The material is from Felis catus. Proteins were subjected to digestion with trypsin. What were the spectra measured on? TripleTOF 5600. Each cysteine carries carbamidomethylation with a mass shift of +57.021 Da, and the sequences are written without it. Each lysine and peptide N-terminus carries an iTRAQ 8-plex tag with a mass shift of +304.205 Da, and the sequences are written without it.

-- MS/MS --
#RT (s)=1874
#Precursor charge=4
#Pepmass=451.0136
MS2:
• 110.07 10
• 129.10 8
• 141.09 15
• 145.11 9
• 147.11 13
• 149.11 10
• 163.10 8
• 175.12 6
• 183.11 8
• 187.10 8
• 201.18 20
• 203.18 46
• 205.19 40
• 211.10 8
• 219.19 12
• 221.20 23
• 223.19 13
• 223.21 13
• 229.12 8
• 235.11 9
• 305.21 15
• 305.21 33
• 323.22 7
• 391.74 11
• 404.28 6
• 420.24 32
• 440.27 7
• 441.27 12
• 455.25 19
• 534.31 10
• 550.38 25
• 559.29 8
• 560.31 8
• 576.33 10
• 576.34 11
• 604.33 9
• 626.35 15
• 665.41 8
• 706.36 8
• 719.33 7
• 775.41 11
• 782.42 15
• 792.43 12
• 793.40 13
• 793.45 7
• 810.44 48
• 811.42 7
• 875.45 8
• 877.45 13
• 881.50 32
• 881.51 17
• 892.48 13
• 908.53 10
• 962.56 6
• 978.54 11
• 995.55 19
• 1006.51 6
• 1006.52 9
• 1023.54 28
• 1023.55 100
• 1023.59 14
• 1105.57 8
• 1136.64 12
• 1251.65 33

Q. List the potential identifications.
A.
- DRFSVNLDVK, confident, 99%

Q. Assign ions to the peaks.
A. 305.21 = whole tag; 420.24 = b1; 455.25 = b5 2+; 550.38 = y2; 560.31 = b7-NH3 2+; 576.34 = b2; 665.41 = y3; 792.43 = b4-H2O; 793.40 = b4-NH3; 810.44 = b4; 892.48 = b5-NH3; 995.55 = a6; 1006.52 = b6-NH3; 1023.55 = b6; 1136.64 = b7; 1251.65 = b8

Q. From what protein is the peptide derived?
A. Alpha-crystallin B chain (CRYAB, A0ABI7Z4K2), residues 116 to 125.